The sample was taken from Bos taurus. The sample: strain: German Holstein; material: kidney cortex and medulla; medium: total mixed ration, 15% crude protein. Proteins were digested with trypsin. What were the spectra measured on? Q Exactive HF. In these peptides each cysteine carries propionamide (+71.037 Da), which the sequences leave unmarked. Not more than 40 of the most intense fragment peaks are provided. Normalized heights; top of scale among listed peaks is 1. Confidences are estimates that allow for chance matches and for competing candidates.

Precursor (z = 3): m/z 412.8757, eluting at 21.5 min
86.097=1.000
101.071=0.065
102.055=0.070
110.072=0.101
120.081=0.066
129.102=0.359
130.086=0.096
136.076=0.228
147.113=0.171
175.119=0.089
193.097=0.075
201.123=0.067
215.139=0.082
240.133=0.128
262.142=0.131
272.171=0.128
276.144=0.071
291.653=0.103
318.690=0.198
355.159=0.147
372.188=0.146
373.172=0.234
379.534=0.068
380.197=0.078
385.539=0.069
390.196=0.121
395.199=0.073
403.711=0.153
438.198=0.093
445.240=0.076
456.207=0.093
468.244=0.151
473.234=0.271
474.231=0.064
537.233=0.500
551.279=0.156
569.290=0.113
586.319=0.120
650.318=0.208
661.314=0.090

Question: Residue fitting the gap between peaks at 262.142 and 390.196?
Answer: They sit 128.054 apart, and that matches glutamine (Q) (residue mass 128.059).

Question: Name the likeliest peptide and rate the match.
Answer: EKDLTLM[Oxidation]QDK (99%)

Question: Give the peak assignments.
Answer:
m/z 147.113: y1
m/z 262.142: y2
m/z 390.196: y3
m/z 537.233: y4
m/z 650.318: y5
m/z 373.172: b3
m/z 129.102: y1-18
m/z 130.086: y1-17
m/z 372.188: y3-18
m/z 473.234: y4-64
m/z 586.319: y5-64
m/z 240.133: b2-18
m/z 355.159: b3-18
m/z 468.244: b4-18
m/z 569.290: b5-18
m/z 102.055: a1
m/z 215.139: int(LT)
m/z 86.097: imm(L/I)
m/z 101.071: imm(Q)

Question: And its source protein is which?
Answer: Aminomethyltransferase, mitochondrial (AMT, P25285), residues 144 to 153.

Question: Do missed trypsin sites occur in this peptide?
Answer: It contains 1, located after K2.

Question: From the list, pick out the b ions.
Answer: b3.

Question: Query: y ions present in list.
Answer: y1, y2, y3, y4 and y5.